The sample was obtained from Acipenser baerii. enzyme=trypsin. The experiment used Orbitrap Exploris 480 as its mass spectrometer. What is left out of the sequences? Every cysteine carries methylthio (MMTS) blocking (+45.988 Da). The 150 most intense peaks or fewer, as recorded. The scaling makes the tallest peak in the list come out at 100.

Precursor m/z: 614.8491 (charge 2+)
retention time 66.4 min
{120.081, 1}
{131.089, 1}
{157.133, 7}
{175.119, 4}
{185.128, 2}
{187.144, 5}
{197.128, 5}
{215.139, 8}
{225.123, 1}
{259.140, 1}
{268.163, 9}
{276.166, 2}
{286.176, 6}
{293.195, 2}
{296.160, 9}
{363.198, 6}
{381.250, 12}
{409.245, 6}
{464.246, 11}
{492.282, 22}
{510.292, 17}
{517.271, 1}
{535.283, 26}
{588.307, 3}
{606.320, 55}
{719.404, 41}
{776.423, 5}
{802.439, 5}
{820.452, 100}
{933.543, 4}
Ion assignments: 175.119: y1 +R | 276.166: y2 +T | 363.198: y3 +S | 464.246: y4 +T | 535.283: y5 +A | 606.320: y6 +A | 719.404: y7 +L | 820.452: y8 +T | 933.543: y9 +I | 225.123: b2 +(-17.03)-QI | 296.160: b3 +A | 409.245: b4 +I | 510.292: b5 +T | 259.140: y2-NH3 | 517.271: y5-H2O | 588.307: y6-H2O | 802.439: y8-H2O | 492.282: b5-H2O | 197.128: a2 | 268.163: a3 | 381.250: a4 | 157.133: int IA-CO | 185.128: int IA | 187.144: int IT-CO | 215.139: int IT | 286.176: int AIT
First choice: (-17.03)-QIAITLAATSTR, probability 99%
Modified residues: cyclisation to pyroglutamate on the N-terminus | Calculated mass: 1227.6823 Da | Matched intensity: 98% | Bonds covered: 10 of 11 | Precursor neutral mass: 1227.684 Da | Residues the ladder does not order: Q1-I2